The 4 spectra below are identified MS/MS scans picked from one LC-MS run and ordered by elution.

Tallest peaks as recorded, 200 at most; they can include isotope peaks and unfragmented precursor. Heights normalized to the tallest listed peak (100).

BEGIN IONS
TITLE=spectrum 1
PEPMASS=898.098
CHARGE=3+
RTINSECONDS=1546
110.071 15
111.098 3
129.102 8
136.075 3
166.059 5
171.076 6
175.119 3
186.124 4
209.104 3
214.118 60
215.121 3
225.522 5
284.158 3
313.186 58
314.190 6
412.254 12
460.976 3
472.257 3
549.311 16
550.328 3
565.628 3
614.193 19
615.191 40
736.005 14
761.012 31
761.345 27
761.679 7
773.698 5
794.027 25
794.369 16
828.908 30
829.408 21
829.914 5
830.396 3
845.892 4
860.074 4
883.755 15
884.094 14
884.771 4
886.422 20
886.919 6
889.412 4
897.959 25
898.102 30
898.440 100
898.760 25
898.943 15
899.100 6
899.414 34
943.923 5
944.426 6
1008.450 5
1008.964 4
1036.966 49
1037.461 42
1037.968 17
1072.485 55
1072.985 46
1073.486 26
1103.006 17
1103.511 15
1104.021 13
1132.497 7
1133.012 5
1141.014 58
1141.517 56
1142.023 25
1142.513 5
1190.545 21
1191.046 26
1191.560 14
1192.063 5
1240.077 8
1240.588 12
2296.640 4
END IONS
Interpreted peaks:
110.071: immonium H
175.119: y1
186.124: a2
209.104: internal HA
214.118: b2
215.121: b2+i
313.186: b3
314.190: b3+i
412.254: b4
549.311: b5
828.908: y17²⁺
829.408: y17²⁺+i
829.914: y17²⁺+2i
860.074: y26³⁺
886.422: y18²⁺
886.919: y18²⁺+i
1008.450: y20²⁺
1036.966: y21²⁺
1037.461: y21²⁺+i
1037.968: y21²⁺+2i
1072.485: y22²⁺
1072.985: y22²⁺+i
1073.486: y22²⁺+2i
1132.497: y23-NH3²⁺
1141.014: y23²⁺
1141.517: y23²⁺+i
1142.023: y23²⁺+2i
1190.545: y24²⁺
1191.046: y24²⁺+i
1240.077: y25²⁺
1240.588: y25²⁺+i
Likeliest peptide: (+43.01)-AVVVHAGEDDLGRGGNQASVENGNAGR
Conf.: 0.90
Other candidates: none found
Residues the ladder does not order: E8-D9, L11-G26

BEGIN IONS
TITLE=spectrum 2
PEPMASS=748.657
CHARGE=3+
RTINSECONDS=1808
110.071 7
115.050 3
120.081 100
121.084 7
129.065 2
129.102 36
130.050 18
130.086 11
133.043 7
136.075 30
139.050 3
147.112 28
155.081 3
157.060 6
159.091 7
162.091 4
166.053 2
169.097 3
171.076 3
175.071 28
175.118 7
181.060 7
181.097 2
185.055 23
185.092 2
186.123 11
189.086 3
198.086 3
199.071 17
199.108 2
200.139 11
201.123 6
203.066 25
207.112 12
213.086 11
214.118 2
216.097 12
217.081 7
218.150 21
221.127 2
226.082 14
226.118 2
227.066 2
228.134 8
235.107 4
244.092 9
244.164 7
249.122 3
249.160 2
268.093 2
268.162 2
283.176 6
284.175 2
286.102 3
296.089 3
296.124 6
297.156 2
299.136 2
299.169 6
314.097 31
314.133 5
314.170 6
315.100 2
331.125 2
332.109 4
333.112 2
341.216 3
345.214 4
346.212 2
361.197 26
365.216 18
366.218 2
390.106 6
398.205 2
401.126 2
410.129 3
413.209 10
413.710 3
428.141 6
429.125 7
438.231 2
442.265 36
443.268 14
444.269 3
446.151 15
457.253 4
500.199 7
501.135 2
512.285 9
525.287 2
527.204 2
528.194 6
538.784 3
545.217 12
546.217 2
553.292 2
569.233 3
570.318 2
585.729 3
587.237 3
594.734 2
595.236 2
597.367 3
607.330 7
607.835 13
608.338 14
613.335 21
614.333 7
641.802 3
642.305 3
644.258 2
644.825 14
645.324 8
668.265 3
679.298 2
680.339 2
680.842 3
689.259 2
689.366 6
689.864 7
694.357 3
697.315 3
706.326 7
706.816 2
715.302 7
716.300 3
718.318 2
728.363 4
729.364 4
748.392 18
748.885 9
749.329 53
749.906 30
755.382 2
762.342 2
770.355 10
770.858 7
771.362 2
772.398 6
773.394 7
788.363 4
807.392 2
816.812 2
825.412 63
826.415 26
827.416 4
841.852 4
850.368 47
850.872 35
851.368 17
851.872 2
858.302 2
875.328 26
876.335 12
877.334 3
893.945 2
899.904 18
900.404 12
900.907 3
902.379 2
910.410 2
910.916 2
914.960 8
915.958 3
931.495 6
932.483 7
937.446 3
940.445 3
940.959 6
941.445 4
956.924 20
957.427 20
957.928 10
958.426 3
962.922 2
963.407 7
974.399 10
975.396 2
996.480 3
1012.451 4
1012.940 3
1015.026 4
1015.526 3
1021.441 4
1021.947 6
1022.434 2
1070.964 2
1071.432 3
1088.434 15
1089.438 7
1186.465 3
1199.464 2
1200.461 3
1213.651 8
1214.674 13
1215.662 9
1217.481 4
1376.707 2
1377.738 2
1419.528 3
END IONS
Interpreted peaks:
120.081: immonium F
121.084: immonium F+i
129.102: y1-H2O
130.086: y1-NH3
133.043: immonium C(cam)
147.112: y1
175.071: a2
185.055: b2-H2O
185.092: internal DP-CO
186.123: internal NV-CO
189.086: internal SE-CO
199.071: internal SE-H2O
200.139: y2-H2O
201.123: y2-NH3
203.066: b2
213.086: internal DP
214.118: internal NV
216.097: internal EN-CO
217.081: internal SE
218.150: y2
221.127: internal TF-CO
226.082: internal EN-H2O
244.092: internal EN
249.122: internal TF
296.124: internal PDT-H2O
314.097: b3-H2O
314.133: internal PDT
315.100: b3-H2O+i
331.125: internal SEN
332.109: b3
365.216: y3
366.218: y3+i
413.209: y7²⁺
413.710: y7²⁺+i
428.141: b4-H2O
429.125: b4-NH3
446.151: b4
512.285: y4
527.204: b5-H2O
528.194: b5-NH3
545.217: b5
546.217: b5+i
613.335: y5
614.333: y5+i
641.802: y11²⁺
642.305: y11²⁺+i
697.315: y12-H2O²⁺
706.326: y12²⁺
728.363: y6
770.355: y13²⁺
770.858: y13²⁺+i
771.362: y13²⁺+2i
807.392: y7-H2O
825.412: y7
826.415: y7+i
827.416: y7+2i
841.852: y14-NH3²⁺
850.368: y14²⁺
850.872: y14²⁺+i
851.368: y14²⁺+2i
851.872: y14²⁺+3i
899.904: y15²⁺
900.404: y15²⁺+i
900.907: y15²⁺+2i
940.445: y8
956.924: y16²⁺
957.427: y16²⁺+i
957.928: y16²⁺+2i
958.426: y16²⁺+3i
1012.451: y17-H2O²⁺
1012.940: y17-NH3²⁺
1021.441: y17²⁺
1021.947: y17²⁺+i
1419.528: b12
Likeliest peptide: DSENVC(+57.02)QERDADPDTFFAK
Conf.: 0.99
Other candidates: none found
Residues the ladder does not order: D1-S2, R9-A11

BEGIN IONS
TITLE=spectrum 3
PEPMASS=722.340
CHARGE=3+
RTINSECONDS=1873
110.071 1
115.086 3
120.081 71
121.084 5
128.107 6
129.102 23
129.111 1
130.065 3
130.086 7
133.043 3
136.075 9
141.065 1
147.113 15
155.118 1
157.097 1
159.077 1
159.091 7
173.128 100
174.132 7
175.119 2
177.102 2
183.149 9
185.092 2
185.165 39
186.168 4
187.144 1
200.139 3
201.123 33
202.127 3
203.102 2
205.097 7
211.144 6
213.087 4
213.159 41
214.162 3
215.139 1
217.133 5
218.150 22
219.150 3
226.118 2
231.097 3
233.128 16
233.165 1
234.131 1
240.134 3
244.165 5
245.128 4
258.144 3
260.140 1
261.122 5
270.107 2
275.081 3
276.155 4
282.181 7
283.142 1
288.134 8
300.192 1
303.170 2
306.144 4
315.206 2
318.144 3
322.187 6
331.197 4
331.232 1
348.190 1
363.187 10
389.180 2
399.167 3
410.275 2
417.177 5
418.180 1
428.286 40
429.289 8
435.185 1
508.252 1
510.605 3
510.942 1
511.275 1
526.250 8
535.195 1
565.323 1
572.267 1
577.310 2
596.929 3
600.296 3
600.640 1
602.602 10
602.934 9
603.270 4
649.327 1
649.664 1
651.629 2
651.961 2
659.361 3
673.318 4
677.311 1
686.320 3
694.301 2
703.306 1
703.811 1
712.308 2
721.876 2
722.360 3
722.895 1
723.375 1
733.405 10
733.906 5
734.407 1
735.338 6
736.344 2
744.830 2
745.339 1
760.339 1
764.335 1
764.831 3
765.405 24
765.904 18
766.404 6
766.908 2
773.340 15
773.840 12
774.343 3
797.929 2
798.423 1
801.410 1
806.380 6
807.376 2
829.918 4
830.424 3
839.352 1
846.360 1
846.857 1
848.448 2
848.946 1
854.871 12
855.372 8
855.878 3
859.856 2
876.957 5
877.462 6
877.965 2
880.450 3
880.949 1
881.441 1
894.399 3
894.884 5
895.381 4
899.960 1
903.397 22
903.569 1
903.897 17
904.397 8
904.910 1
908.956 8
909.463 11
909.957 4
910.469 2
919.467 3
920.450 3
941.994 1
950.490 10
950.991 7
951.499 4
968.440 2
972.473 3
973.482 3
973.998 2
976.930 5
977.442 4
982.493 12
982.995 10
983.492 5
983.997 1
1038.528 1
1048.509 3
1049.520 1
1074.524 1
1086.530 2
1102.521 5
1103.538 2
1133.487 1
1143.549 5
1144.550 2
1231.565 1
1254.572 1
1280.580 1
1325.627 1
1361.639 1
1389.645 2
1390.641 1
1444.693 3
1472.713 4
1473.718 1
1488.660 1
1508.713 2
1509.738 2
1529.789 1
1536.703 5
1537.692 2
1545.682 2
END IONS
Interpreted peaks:
120.081: immonium F
121.084: immonium F+i
129.102: y1-H2O
130.086: y1-NH3
133.043: immonium C(cam)
136.075: immonium Y
147.113: y1
185.165: a2
186.168: a2+i
213.159: b2
214.162: b2+i
258.144: y2-H2O
275.081: internal GGC(+57.02)
276.155: y2
318.144: internal PYG
363.187: y3
526.250: y4
535.195: internal PYGGC(+57.02)
602.602: y16³⁺
602.934: y16³⁺+i
603.270: y16³⁺+2i
673.318: y5
744.830: y13²⁺
764.335: y14-H2O²⁺
764.831: y14-NH3²⁺
773.340: y14²⁺
773.840: y14²⁺+i
774.343: y14²⁺+2i
801.410: y6
846.360: y15-NH3²⁺
846.857: y15-NH3²⁺+i
854.871: y15²⁺
855.372: y15²⁺+i
855.878: y15²⁺+2i
894.399: y16-H2O²⁺
894.884: y16-NH3²⁺
895.381: y16-NH3²⁺+i
903.397: y16²⁺
903.897: y16²⁺+i
904.397: y16²⁺+2i
972.473: y8
973.482: y8+i
976.930: y17²⁺
1086.530: y9
1143.549: y10
1144.550: y10+i
1254.572: y11-NH3
1488.660: y13
1545.682: y14
Likeliest peptide: VLFPYGGC(+57.02)QGNGNKFYSEK
Conf.: 0.99
Other candidates: none found
Residues the ladder does not order: V1-L2, G7-Q9, G12-N13

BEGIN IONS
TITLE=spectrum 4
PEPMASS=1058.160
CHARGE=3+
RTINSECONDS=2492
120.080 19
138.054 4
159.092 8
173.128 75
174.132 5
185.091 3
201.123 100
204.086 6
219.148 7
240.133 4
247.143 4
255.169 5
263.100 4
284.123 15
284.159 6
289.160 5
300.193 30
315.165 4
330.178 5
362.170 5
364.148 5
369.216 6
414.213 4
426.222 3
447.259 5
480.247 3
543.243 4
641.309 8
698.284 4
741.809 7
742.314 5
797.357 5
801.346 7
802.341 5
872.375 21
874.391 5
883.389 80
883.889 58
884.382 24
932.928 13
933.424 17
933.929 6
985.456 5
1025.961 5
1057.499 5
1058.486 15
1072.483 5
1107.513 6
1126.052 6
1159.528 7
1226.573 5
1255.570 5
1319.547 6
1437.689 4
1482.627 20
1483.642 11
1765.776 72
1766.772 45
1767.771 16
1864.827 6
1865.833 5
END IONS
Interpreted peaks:
120.080: immonium F
159.092: immonium W
173.128: a2
174.132: a2+i
185.091: internal PS
201.123: b2
219.148: internal VF-CO
247.143: internal VF
263.100: internal FD
284.159: internal VPS
289.160: y2
300.193: b3
315.165: internal SNL
362.170: internal VFD
364.148: internal FDT
414.213: internal NLW
426.222: y3
447.259: b4
641.309: y5
741.809: y12²⁺
742.314: y12²⁺+i
801.346: y6
872.375: y7
874.391: y15-H2O²⁺
883.389: y15²⁺
883.889: y15²⁺+i
932.928: y16²⁺
933.424: y16²⁺+i
933.929: y16²⁺+2i
985.456: y8
1025.961: y17²⁺
1072.483: y9
1159.528: y10
1226.573: y21²⁺
1319.547: y11
1482.627: y12
1483.642: y12+i
1765.776: y15
1766.772: y15+i
1767.771: y15+2i
1864.827: y16
1865.833: y16+i
Likeliest peptide: TVVFDTGSSNLWVPSVYC(+57.02)SSLAC(+57.02)TNHNR selected as M+1
Conf.: 0.85
Other candidates: none found
Residues the ladder does not order: T1-V2, D5-G7, S8-L11, P14-V16, T24-N25, N27-R28

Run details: The sample analysed here came from Homo sapiens. Experimental condition: material: urine; clinical group: healthy; extract: protein fraction (ultrafiltration retentate, digested); fraction: fraction 6; method: LC-MS/MS, Q Exactive. Peptides were fragmented with HCD.